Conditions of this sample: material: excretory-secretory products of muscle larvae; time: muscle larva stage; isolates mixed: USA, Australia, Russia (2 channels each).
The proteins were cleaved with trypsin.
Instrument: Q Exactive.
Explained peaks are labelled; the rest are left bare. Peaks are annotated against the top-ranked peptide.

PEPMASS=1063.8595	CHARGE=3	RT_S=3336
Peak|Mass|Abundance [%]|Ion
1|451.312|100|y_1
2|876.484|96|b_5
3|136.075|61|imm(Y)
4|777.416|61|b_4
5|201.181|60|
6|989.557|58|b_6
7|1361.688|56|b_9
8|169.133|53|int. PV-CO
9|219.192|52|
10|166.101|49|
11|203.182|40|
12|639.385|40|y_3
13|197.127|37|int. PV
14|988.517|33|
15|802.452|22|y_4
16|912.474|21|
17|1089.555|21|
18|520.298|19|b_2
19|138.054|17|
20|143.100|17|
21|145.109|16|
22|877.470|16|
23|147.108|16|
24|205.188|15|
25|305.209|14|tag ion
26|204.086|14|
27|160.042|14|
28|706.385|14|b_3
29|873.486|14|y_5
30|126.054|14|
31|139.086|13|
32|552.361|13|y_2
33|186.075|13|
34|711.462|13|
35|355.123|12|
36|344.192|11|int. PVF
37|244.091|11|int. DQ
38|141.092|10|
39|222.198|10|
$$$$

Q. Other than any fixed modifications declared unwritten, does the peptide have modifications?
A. Yes: an iTRAQ 8-plex tag on the N-terminus, methylthio (MMTS) blocking on C13 and an iTRAQ 8-plex tag on K22.

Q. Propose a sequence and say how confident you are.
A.
1. [iTRAQ8plex]-SQWAVIEDQPVFC[Methylthio]FTTNAYSTK[iTRAQ8plex]	secure

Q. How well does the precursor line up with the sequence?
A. Calculated m/z 1063.8663 implies an error of -6.4 ppm.

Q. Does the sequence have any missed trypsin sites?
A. None present.

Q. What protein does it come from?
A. 38 kDa excretory/secretory protein (Q8MTB3), residues 290 to 311 (other genes whose proteins hold it: 2).

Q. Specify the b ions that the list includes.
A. b2, b3, b4, b5, b6 and b9.